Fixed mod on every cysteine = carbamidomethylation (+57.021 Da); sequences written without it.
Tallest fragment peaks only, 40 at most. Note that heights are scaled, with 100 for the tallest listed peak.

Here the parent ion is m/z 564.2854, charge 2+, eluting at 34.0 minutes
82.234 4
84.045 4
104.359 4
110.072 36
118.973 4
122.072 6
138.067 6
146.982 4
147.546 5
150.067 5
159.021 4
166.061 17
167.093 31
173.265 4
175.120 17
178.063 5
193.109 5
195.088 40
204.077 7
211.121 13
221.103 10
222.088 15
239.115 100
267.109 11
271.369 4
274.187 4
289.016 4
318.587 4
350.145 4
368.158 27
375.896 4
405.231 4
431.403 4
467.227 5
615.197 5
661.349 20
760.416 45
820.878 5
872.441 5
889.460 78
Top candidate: THEVQQMVR
Confidence in the match: 99%
Alternative assignments: -
Calculated monoisotopic mass: 1126.5553 Da | Error: +0.8 ppm | Share of listed intensity explained: 66% | Source protein: Uncharacterized protein (LtaPh_2007100, A0A640KFB2) | Organism: Leishmania tarentolae | Neutral mass: 1126.556 Da | Stretches of unproven order: T1-H2
Peak labels:
175.120 y1+ +R
274.187 y2+ +V
405.231 y3+ +M
661.349 y5+ +QQ
760.416 y6+ +V
889.460 y7+ +E
239.115 b2+ +TH
368.158 b3+ +E
467.227 b4+ +V
872.441 y7-NH3+
221.103 b2-H2O+
350.145 b3-H2O+
211.121 a2+
267.109 int HE
84.045 E-H2O immonium
110.072 H immonium

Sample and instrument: Organisms in this study: Leishmania tarentolae and Trypanosoma cruzi cruzi. Protein cleavage by trypsin. The instrument was Q Exactive.